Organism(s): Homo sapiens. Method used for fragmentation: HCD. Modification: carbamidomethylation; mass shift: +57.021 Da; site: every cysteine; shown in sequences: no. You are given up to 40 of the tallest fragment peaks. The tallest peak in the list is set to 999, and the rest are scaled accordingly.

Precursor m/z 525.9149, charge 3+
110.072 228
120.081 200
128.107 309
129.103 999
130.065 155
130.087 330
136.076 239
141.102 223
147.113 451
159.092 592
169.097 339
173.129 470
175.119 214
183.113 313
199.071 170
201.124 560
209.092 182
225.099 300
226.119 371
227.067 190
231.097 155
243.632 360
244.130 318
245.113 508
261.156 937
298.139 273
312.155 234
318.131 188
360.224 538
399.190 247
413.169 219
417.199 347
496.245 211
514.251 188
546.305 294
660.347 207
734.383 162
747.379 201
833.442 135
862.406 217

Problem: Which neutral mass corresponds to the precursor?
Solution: A neutral mass of 1574.723 Da follows from (m/z − 1.00728) × 3.

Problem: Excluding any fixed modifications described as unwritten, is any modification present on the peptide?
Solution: No, none.

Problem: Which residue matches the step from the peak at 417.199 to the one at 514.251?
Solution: Here the gap is 97.052, a match for proline (P) with its residue mass of 97.053.

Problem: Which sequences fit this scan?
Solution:
- VTESPAEDSNWVNK [firm]

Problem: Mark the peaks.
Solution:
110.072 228 ?
120.081 200 ?
128.107 309 ?
129.103 999 y1-H2O+
130.065 155 ?
130.087 330 y1-NH3+
136.076 239 ?
141.102 223 int. PA-CO
147.113 451 y1+
159.092 592 immonium W
169.097 339 int. PA
173.129 470 a2+
175.119 214 ?
183.113 313 b2-H2O+
199.071 170 ?
201.124 560 b2+
209.092 182 ?
225.099 300 ?
226.119 371 ?
227.067 190 ?
231.097 155 int. TE
243.632 360 ?
244.130 318 y2-NH3+
245.113 508 ?
261.156 937 y2+
298.139 273 int. PAE
312.155 234 b3-H2O+
318.131 188 int. TES
360.224 538 y3+
399.190 247 b4-H2O+
413.169 219 int. PAED
417.199 347 b4+
496.245 211 b5-H2O+
514.251 188 b5+
546.305 294 y4+
660.347 207 y5+
734.383 162 ?
747.379 201 y6+
833.442 135 ?
862.406 217 y7+

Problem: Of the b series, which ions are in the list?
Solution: b2, b4 and b5.